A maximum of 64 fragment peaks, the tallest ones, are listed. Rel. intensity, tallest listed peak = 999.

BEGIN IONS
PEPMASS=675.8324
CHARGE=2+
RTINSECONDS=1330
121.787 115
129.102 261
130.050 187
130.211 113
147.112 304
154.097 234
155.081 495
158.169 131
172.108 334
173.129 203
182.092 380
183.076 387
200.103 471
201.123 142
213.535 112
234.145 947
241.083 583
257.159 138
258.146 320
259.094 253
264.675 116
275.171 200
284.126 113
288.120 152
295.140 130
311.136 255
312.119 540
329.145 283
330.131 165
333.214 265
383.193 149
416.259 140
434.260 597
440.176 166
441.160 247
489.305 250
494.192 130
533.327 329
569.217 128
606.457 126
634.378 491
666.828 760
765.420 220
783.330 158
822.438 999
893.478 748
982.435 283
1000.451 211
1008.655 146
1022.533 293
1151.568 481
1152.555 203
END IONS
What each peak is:
147.112 → y1+ +K
234.145 → y2+ +S
333.214 → y3+ +V
434.260 → y4+ +T
533.327 → y5+ +V
634.378 → y6+ +T
765.420 → y7+ +M
822.438 → y8+ +G
893.478 → y9+ +A
1022.533 → y10+ +E
1151.568 → y11+ +E
200.103 → b2+ +QA
329.145 → b3+ +E
129.102 → y1-H2O+
182.092 → b2-H2O+
183.076 → b2-NH3+
311.136 → b3-H2O+
312.119 → b3-NH3+
440.176 → b4-H2O+
441.160 → b4-NH3+
569.217 → b6-NH3+
1000.451 → b10-H2O+
172.108 → a2+
666.828 → precursor-H2O++
173.129 → TV-CO internal
201.123 → TV internal
241.083 → EE-H2O internal
259.094 → EE internal
330.131 → AEE internal
Candidate: QAEEAGMTVTVSK, 99%
Modifications: none | Elemental formula: C55H95N15O22S | Theoretical neutral mass: 1349.6497 Da | Precursor error: +0.4 ppm | Intensity explained: 73% | Bonds covered: 11 of 12 | Measured neutral mass: 1349.650 Da | Order taken from the database: Q1-A2

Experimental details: Enzyme used for proteolysis: trypsin. Tandem mass spectra were obtained on Q Exactive HF by means of HCD fragmentation.